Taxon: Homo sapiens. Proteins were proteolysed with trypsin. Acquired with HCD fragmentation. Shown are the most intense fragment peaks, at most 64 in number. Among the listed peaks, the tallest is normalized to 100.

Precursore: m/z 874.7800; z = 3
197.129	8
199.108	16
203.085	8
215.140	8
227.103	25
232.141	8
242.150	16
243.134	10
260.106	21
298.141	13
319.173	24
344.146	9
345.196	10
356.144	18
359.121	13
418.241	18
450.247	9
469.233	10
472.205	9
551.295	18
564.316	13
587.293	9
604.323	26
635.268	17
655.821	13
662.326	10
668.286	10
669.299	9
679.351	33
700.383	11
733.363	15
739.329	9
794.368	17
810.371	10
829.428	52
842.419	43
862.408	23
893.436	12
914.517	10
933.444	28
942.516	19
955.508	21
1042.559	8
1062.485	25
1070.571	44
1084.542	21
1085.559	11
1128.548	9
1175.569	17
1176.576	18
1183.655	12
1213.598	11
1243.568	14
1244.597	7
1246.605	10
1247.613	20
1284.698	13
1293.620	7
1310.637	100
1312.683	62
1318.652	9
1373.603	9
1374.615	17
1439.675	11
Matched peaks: y3 +FQR at 450.247 | y4 +T at 551.295 | y5 +Q at 679.351 | y6 +Y at 842.419 | y7 +L at 955.508 | y8 +E at 1084.542 | y9 +E at 1213.598 | y10 +P at 1310.637 | y10++ at 655.821 | y11 +E at 1439.675 | b5 at 587.293 | b6 +L at 700.383 | b7 +E at 829.428 | b8 +L at 942.516 | b9 +Q at 1070.571 | b10 +L at 1183.655 | b11 +E at 1312.683 | y5-NH3 at 662.326 | y10-NH3 at 1293.620 | a8 at 914.517 | a11 at 1284.698 | int(EP-CO) at 199.108 | int(LE-CO) at 215.140 | int(EP) at 227.103 | int(LQ) at 242.150 | int(LE) at 243.134 | int(EPE) at 356.144 | int(LEPE) at 469.233
Possible sequences:
- MDRALLELQLEPEELYQTFQR | 99%
PTMs: none
Chemical formula: C116H184N30O37S
Monoisotopic mass: 2621.3159 Da
Precursor mass error: +0.9 ppm
Protein: Elongation factor 2 (EEF2, P13639)
Residues: 160-180
Measured neutral mass: 2621.318 Da
Another precursor seems to contribute: QDDLYPDTAGPEAALEAEEWVSGR, 3+, precursor 873.74. Ions: y2 at 232.141 | y3 at 319.173 | b3 at 359.121 | y4 at 418.241 | b4 at 472.205 | y5 at 604.323 | b5 at 635.268 | y6 at 733.363 | y7 at 862.408 | y8 at 933.444 | y9 at 1062.485 | y10 at 1175.569 | y11 at 1246.605